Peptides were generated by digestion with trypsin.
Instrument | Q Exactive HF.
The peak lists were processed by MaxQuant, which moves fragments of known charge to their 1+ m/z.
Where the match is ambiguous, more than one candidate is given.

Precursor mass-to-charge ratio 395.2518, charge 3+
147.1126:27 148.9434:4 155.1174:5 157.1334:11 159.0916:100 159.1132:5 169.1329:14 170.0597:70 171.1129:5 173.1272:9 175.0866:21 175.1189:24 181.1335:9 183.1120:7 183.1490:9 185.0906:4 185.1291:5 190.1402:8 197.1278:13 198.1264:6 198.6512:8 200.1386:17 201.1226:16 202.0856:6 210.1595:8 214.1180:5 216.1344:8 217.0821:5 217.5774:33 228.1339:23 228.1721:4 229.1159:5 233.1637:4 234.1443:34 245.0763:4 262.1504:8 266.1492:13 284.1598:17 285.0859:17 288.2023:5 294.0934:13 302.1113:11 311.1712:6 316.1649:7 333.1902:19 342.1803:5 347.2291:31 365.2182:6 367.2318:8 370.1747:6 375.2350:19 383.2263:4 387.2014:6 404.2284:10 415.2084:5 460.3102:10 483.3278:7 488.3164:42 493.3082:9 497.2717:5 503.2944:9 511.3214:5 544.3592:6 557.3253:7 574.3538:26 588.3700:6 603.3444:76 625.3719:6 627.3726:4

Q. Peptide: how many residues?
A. Its length is 11 residues.

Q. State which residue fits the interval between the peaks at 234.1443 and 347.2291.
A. They sit 113.0848 apart, and that matches leucine or isoleucine (L/I) (residue mass 113.0841).

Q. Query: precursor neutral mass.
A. 1182.734 Da, from (m/z − 1.00728) × 3.

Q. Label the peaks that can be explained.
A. y1 +K 147.1126, y2 +S 234.1443, y3 +L 347.2291, y4 +L 460.3102, y5 +N 574.3538, b2 +KV 228.1721, b5 +PVS 511.3214, y2-H2O 216.1344, y5-NH3 557.3253, b2-H2O 210.1595, b5-H2O 493.3082, a5 483.3278

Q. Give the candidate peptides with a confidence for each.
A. KVPVSVNLLSK
Certainty: secure, 99%
Lower-ranked matches: -